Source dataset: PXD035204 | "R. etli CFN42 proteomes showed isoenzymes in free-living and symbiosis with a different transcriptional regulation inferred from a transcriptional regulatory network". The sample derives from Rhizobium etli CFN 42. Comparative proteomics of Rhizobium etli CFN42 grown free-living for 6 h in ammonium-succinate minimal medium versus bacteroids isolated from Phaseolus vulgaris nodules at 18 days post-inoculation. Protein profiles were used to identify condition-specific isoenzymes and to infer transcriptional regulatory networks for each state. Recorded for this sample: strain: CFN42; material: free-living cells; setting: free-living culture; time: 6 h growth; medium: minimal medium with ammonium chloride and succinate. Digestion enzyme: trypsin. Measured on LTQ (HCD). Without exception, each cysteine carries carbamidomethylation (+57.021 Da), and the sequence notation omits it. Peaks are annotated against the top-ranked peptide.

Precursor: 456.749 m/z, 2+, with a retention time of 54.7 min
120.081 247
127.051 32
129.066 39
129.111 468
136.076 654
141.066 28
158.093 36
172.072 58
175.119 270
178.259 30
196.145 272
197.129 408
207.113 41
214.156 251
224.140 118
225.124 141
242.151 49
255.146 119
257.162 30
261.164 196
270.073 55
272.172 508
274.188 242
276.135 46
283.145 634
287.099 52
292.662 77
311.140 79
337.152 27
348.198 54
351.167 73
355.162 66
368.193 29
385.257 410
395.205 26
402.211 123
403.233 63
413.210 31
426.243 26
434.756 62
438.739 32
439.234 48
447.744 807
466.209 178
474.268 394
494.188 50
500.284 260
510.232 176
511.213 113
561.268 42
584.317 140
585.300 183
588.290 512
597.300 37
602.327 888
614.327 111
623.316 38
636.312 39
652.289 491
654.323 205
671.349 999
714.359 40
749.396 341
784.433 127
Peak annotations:
y1: 175.119
y2: 272.172
y3: 385.257
y4: 500.284
y5: 614.327
y6: 671.349
y7: 784.433
b2: 242.151
y1-NH3: 158.093
y2-NH3: 255.146
y5-NH3: 597.300
y6-NH3: 654.323
b2-H2O: 224.140
b2-NH3: 225.124
b4-H2O: 395.205
b5-H2O: 510.232
b5-NH3: 511.213
b6-H2O: 623.316
a2: 214.156
precursor-H2O++: 447.744
GND internal: 287.099
Best match: QLGNDLPR - 99%
PTMs: none | Formula: C38H65N13O13 | Calculated monoisotopic mass: 911.4825 Da | Matched intensity: 39% | Backbone bonds with an ion: 7 of 7 | Source protein: CTP synthase (pyrG, Q2K871) | Organism: Rhizobium etli | Measured neutral mass: 911.483 Da | Stretches of unproven order: none
Looks chimeric with: YFQAEVR (2+, m/z 456.73): y2 274.188, b2 311.140, y3 403.233, y4 474.268, y5 602.327, y6 749.396